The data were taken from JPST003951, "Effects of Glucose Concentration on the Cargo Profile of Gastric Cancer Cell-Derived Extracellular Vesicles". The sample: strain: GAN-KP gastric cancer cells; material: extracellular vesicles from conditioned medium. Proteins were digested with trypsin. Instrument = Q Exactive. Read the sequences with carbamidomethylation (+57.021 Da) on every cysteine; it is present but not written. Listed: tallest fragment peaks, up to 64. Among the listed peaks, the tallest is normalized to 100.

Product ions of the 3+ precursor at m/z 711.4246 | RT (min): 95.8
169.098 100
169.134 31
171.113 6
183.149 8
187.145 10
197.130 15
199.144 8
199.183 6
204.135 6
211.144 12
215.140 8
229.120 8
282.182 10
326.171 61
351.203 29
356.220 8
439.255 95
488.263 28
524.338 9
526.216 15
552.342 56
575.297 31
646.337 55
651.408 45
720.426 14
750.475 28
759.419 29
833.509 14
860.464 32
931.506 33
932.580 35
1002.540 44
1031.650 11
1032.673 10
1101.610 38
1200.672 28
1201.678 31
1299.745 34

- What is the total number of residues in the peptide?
  It has 21 residues.

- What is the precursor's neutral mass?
  First m/z − 1.00728, then × 3: 2131.252 Da.

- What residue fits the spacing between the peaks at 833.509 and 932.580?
  A gap of 99.071 fits valine (V), residue mass 99.068.

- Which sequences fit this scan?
  APIPVELIVVVAATLASHFGK, probability 99%

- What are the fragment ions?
  169.10 = b2, 169.13 = internal-PV-CO, 171.11 = internal-VA, 183.15 = internal-PI-CO, 187.15 = internal-TL-CO, 197.13 = internal-PV, 199.14 = internal-VV, 204.14 = y2, 211.14 = internal-PI, 215.14 = internal-TL, 229.12 = internal-VE, 282.18 = b3, 326.17 = internal-PVE, 351.20 = y3, 356.22 = internal-ELI, 439.26 = internal-IPVE, 488.26 = y4, 552.34 = internal-PVELI, 575.30 = y5, 646.34 = y6, 651.41 = internal-PVELIV, 720.43 = b7, 759.42 = y7, 833.51 = b8, 860.46 = y8, 931.51 = y9, 932.58 = b9, 1002.54 = y10, 1031.65 = b10, 1101.61 = y11, 1200.67 = y12, 1201.68 = y12 M+1, 1299.75 = y13